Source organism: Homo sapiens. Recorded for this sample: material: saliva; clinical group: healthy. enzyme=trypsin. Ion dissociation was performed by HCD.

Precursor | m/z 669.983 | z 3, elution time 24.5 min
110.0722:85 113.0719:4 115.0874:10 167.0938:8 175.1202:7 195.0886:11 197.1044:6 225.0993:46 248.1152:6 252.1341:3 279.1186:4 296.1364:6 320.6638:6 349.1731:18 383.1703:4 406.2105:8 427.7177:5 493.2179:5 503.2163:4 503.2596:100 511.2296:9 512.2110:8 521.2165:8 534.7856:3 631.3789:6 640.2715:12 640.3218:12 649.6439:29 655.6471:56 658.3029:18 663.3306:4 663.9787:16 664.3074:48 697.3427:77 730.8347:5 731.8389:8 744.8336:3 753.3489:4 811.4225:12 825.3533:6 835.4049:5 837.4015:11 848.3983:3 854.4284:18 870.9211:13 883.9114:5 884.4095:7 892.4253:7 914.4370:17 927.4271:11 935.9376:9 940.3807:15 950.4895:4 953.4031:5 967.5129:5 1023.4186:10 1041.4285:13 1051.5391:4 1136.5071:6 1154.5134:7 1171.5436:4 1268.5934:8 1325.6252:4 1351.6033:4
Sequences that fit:
1. HSASQEGQDTIR(+0.98)GHPGSSR (0.99)
Share of listed intensity explained: 75% | Protein's organism: Homo sapiens | Neutral mass: 2006.927 Da
Assignments:
110.0722 85 imm. H
113.0719 4 n/a
115.0874 10 n/a
167.0938 8 int. GH-CO
175.1202 7 y1
195.0886 11 int. GH
197.1044 6 a2
225.0993 46 b2
248.1152 6 n/a
252.1341 3 y5²⁺
279.1186 4 n/a
296.1364 6 b3
320.6638 6 y6²⁺
349.1731 18 y7²⁺
383.1703 4 b4
406.2105 8 y4
427.7177 5 y8²⁺
493.2179 5 b5-H2O
503.2163 4 n/a
503.2596 100 y5
511.2296 9 b5
512.2110 8 b10-H2O²⁺
521.2165 8 b10²⁺
534.7856 3 y10²⁺
631.3789 6 n/a
640.2715 12 b6
640.3218 12 y6
649.6439 29 n/a
655.6471 56 n/a
658.3029 18 n/a
663.3306 4 n/a
663.9787 16 precursor-H2O³⁺
664.3074 48 precursor-NH3³⁺
697.3427 77 y7
730.8347 5 n/a
731.8389 8 n/a
744.8336 3 b14-NH3²⁺
753.3489 4 b14²⁺
811.4225 12 n/a
825.3533 6 b8
835.4049 5 n/a
837.4015 11 y8-NH3
848.3983 3 y16-NH3²⁺
854.4284 18 y8
870.9211 13 n/a
883.9114 5 y17-NH3²⁺
884.4095 7 y17-NH3²⁺+i
892.4253 7 y17²⁺
914.4370 17 n/a
927.4271 11 y18-NH3²⁺
935.9376 9 y18²⁺
940.3807 15 b9
950.4895 4 y9-NH3
953.4031 5 n/a
967.5129 5 y9
1023.4186 10 b10-H2O
1041.4285 13 b10
1051.5391 4 y10-NH3
1136.5071 6 b11-H2O
1154.5134 7 b11
1171.5436 4 n/a
1268.5934 8 n/a
1325.6252 4 n/a
1351.6033 4 b13-NH3